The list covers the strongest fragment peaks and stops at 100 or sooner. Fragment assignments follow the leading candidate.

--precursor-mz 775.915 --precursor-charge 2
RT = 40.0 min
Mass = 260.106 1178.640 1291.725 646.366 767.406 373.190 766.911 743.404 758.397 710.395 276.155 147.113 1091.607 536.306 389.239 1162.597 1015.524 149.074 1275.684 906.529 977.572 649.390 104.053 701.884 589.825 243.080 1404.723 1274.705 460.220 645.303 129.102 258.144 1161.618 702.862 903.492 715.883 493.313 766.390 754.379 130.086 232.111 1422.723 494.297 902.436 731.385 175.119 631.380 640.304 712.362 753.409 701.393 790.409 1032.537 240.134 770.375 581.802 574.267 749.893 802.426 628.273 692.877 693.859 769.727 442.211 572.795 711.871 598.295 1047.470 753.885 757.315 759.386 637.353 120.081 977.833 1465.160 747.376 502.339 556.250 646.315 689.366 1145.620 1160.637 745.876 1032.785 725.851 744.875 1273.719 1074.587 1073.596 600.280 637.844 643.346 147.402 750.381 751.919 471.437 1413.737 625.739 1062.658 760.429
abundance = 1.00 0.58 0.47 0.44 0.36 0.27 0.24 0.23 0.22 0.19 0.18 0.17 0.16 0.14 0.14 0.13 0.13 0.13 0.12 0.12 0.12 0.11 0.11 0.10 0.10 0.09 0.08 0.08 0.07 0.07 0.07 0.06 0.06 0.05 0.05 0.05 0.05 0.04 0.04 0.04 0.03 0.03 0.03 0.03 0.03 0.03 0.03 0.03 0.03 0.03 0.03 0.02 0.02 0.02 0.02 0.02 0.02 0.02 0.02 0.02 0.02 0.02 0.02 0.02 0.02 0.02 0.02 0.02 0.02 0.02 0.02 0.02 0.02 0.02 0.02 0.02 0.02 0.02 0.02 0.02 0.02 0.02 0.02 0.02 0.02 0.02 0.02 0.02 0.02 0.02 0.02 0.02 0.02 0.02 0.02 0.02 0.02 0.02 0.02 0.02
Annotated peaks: 147.113: y1, 276.155: y2, 389.239: y3, 536.306: y4, 649.390: y5, 906.529: y7, 977.572: y8, 1091.607: y9, 1178.640: y10, 589.825: y10++, 1291.725: y11, 646.366: y11++, 710.395: y12++, 260.106: b2, 373.190: b3, 460.220: b4, 574.267: b5, 645.303: b6, 902.436: b8, 1015.524: b9, 1162.597: b10, 581.802: b10++, 1275.684: b11, 1404.723: b12, 702.862: b12++, 129.102: y1-H2O, 130.086: y1-NH3, 258.144: y2-H2O, 631.380: y5-H2O, 1073.596: y9-H2O, 1074.587: y9-NH3, 1160.637: y10-H2O, 1161.618: y10-NH3, 1273.719: y11-H2O, 1274.705: y11-NH3, 701.393: y12-H2O++, 701.884: y12-NH3++, 243.080: b2-NH3, 442.211: b4-H2O, 556.250: b5-H2O, 628.273: b6-NH3, 757.315: b7-NH3, 572.795: b10-H2O++, 693.859: b12-H2O++, 232.111: a2, 766.911: p-H2O++, 767.406: p-NH3++, 502.339: int. KLFL, 104.053: Imm-M, 120.081: Imm-F
Interpretation: MQISNAEKLFLEK
Assignment confidence: 99%
Modifications: none
Molecular formula: C69H115N17O21S
Matched intensity: 80%
Backbone bonds with an ion: 11 of 12
Residues whose order the peaks leave open: E7-K8

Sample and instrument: Conditions of this sample: run type: standard. Method used for fragmentation: HCD. The sample consists of synthetic peptides.